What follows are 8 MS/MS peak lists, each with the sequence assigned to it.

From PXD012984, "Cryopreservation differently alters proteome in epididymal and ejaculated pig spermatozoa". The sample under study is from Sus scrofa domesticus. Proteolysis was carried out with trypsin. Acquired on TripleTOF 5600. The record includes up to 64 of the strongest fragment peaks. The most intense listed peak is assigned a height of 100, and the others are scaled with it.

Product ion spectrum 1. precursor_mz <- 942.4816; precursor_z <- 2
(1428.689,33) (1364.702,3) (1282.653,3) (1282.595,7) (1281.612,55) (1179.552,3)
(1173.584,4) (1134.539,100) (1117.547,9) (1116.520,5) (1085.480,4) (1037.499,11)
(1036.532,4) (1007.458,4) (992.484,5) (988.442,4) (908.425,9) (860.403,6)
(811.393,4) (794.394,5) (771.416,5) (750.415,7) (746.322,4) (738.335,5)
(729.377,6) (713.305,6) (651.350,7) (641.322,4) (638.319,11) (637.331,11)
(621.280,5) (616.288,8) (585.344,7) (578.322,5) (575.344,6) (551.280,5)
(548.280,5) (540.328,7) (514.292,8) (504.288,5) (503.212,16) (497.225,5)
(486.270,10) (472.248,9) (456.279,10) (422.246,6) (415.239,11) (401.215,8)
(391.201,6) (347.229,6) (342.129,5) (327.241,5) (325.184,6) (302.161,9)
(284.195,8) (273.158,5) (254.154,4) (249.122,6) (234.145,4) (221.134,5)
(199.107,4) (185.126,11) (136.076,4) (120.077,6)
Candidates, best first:
1. IAVATFFPENGVSEFQK, probability 0.99
PTMs: none
Measured neutral mass: 1882.949 Da
Fragment annotation:
422.246 → y3
551.280 → y4
638.319 → y5
794.394 → y7
1037.499 → y9
1134.539 → y10
1281.612 → y11
1428.689 → y12
185.126 → b2
284.195 → b3
456.279 → b5
750.415 → b7
621.280 → y5-NH3
1116.520 → y10-H2O
585.344 → b6-H2O
249.122 → internal TF

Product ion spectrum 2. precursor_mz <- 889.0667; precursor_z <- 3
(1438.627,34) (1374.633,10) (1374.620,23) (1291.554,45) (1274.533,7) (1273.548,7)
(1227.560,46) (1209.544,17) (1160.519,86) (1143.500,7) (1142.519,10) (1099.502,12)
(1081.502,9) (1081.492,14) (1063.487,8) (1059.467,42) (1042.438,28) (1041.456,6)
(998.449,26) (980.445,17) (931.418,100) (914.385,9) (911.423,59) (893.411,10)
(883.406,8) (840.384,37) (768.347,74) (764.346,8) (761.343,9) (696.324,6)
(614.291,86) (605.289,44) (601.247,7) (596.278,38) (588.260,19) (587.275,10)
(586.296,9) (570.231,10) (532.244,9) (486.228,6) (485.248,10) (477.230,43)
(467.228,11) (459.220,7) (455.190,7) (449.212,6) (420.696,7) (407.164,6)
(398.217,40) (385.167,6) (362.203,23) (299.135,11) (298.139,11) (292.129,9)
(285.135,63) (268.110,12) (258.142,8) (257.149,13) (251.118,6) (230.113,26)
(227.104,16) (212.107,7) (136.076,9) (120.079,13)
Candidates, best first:
1. FHLSEPEASTQFMTQYYQDSQK, probability 0.99
PTMs: none
Measured neutral mass: 2664.178 Da
Fragment annotation:
362.203 → y3
477.230 → y4
605.289 → y5
768.347 → y6
931.418 → y7
1059.467 → y8
1160.519 → y9
1291.554 → y10
1438.627 → y11
285.135 → b2
398.217 → b3
485.248 → b4
614.291 → b5
840.384 → b7
420.696 → b7++
911.423 → b8
998.449 → b9
1099.502 → b10
1227.560 → b11
1374.633 → b12
258.142 → y2-NH3
459.220 → y4-H2O
230.113 → y4-H2O++
587.275 → y5-H2O
588.260 → y5-NH3
914.385 → y7-NH3
1041.456 → y8-H2O
1042.438 → y8-NH3
1142.519 → y9-H2O
1143.500 → y9-NH3
1273.548 → y10-H2O
1274.533 → y10-NH3
596.278 → b5-H2O
893.411 → b8-H2O
980.445 → b9-H2O
1081.492 → b10-H2O
1209.544 → b11-H2O
586.296 → a5
227.104 → internal EP
292.129 → internal QY
298.139 → internal PEA
385.167 → internal PEAS
455.190 → internal QYY
120.079 → imm F
136.076 → imm Y

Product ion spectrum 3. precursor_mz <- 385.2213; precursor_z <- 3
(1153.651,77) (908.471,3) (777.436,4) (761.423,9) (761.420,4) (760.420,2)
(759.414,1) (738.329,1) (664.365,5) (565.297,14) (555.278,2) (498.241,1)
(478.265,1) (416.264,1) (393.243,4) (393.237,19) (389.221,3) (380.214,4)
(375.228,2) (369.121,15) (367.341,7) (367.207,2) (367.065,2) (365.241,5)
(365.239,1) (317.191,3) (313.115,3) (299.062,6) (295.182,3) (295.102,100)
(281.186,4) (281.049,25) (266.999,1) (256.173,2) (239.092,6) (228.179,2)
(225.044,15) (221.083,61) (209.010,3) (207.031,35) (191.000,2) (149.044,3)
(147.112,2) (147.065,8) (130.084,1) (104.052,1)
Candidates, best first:
1. RVHPVSTMVK, probability 0.99
PTMs: none
Measured neutral mass: 1152.642 Da
Fragment annotation:
147.112 → y1
478.265 → y4
565.297 → y5
664.365 → y6
761.423 → y7
256.173 → b2
393.237 → b3
295.182 → b5++
777.436 → b7
389.221 → b7++
908.471 → b8
130.084 → y1-NH3
375.228 → b3-H2O
759.414 → b7-H2O
760.420 → b7-NH3
380.214 → b7-H2O++
228.179 → a2
365.241 → a3
1153.651 → precursor
104.052 → imm M

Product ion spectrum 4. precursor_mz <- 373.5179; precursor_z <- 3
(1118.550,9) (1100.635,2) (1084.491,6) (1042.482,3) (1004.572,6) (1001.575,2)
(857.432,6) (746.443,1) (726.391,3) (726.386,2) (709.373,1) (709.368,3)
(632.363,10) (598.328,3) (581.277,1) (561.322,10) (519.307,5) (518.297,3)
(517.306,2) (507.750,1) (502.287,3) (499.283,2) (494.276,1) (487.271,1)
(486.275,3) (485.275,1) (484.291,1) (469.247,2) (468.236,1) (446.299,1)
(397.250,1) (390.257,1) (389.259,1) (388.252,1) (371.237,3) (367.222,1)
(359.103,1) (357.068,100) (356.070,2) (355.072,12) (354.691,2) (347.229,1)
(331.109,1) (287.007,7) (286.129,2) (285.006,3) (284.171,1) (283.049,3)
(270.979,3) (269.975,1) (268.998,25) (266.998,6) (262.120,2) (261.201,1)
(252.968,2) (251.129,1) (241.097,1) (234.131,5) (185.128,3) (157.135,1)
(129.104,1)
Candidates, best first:
1. NFMQNSLHK, probability 0.90
PTMs: none
Measured neutral mass: 1117.532 Da
Fragment annotation:
284.171 → y2
397.250 → y3
484.291 → y4
598.328 → y5
726.391 → y6
857.432 → y7
262.120 → b2
234.131 → y4-NH3++
709.368 → y6-NH3
354.691 → y6-H2O++
1118.550 → precursor

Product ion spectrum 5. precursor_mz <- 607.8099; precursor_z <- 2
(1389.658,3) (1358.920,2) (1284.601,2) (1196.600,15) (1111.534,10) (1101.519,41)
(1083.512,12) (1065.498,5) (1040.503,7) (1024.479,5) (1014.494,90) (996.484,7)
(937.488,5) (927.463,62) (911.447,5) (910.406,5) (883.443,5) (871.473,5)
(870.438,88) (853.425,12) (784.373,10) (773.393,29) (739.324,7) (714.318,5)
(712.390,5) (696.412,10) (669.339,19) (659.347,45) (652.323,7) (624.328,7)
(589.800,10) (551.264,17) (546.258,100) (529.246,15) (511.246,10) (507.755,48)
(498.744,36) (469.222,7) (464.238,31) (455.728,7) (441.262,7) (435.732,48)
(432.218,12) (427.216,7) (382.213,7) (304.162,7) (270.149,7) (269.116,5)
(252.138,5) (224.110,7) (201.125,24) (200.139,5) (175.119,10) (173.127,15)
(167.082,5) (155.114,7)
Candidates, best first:
1. LSSGPNINQER, probability 0.99
PTMs: none
Measured neutral mass: 1213.605 Da
Fragment annotation:
175.119 → y1
304.162 → y2
432.218 → y3
546.258 → y4
659.347 → y5
773.393 → y6
870.438 → y7
435.732 → y7++
927.463 → y8
464.238 → y8++
1014.494 → y9
507.755 → y9++
1101.519 → y10
551.264 → y10++
201.125 → b2
911.447 → b9
1040.503 → b10
529.246 → y4-NH3
853.425 → y7-NH3
427.216 → y7-NH3++
455.728 → y8-NH3++
996.484 → y9-H2O
498.744 → y9-H2O++
1083.512 → y10-H2O
270.149 → b3-H2O
652.323 → b7-NH3
173.127 → a2

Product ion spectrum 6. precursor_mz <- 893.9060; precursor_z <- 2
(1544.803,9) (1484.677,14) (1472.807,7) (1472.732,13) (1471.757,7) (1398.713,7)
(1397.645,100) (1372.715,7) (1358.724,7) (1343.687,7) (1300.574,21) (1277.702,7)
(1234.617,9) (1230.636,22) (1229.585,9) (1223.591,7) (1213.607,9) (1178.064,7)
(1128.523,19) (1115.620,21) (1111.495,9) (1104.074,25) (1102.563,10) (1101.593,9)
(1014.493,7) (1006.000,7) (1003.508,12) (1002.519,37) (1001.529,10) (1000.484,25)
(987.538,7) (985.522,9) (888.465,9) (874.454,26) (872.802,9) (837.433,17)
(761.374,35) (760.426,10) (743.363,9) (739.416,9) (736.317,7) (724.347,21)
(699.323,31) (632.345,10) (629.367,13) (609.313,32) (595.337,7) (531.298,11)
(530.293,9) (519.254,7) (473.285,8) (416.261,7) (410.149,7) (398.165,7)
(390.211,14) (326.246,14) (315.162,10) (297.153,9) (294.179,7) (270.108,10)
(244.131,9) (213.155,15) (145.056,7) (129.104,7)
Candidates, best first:
1. SGASSPGDQYIDTWFR, probability 0.90
PTMs: none
Measured neutral mass: 1785.797 Da
Fragment annotation:
609.313 → y4
724.347 → y5
837.433 → y6
1000.484 → y7
1300.574 → y10
1397.645 → y11
699.323 → y11++
1484.677 → y12
270.108 → internal PGD
398.165 → internal PGDQ

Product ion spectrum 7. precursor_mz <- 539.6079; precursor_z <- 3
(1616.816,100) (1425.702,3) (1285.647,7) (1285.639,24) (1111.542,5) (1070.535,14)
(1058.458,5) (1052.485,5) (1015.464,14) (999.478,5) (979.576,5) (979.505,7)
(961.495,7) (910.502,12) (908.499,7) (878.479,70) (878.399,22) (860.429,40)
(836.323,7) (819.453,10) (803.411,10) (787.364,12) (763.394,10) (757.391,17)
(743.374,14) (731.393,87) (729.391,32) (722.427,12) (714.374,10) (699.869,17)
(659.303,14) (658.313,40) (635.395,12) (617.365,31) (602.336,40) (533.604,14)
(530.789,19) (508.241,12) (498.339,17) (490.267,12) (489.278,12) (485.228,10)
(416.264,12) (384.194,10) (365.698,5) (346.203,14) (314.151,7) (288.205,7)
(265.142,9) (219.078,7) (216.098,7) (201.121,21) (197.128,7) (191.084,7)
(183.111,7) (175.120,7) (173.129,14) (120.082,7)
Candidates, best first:
1. RKEDEVEEWQLR, probability 0.99
PTMs: none
Measured neutral mass: 1615.802 Da
Fragment annotation:
175.120 → y1
288.205 → y2
416.264 → y3
731.393 → y5
860.429 → y6
265.142 → b4++
658.313 → b5
757.391 → b6
1015.464 → b8
508.241 → b8++
1070.535 → y8-H2O
729.391 → a6
533.604 → precursor-H2O+++
1616.816 → precursor

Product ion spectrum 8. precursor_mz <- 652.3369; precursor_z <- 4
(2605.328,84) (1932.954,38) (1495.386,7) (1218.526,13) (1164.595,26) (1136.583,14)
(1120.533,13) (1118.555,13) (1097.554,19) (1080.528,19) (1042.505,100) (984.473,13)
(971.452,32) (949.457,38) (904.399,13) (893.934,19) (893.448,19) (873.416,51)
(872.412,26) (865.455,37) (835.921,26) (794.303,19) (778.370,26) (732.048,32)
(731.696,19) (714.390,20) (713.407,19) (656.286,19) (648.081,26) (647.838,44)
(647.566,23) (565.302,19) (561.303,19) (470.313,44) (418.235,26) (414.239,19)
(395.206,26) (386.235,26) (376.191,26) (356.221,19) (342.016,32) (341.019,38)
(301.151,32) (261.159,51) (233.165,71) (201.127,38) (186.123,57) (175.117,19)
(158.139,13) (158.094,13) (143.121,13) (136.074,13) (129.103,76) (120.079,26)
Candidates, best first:
1. GKDIFIFDGAQHISKPSEAFPSSK, probability 0.90
PTMs: none
Measured neutral mass: 2605.318 Da
Fragment annotation:
418.235 → y4
565.302 → y5
949.457 → y9
1164.595 → y11
835.921 → y16++
893.448 → y17++
1932.954 → y18
731.696 → y20+++
186.123 → b2
301.151 → b3
414.239 → b4
561.303 → b5
129.103 → y1-H2O
647.838 → precursor-H2O++++
648.081 → precursor-NH3++++
376.191 → internal DIF
120.079 → imm F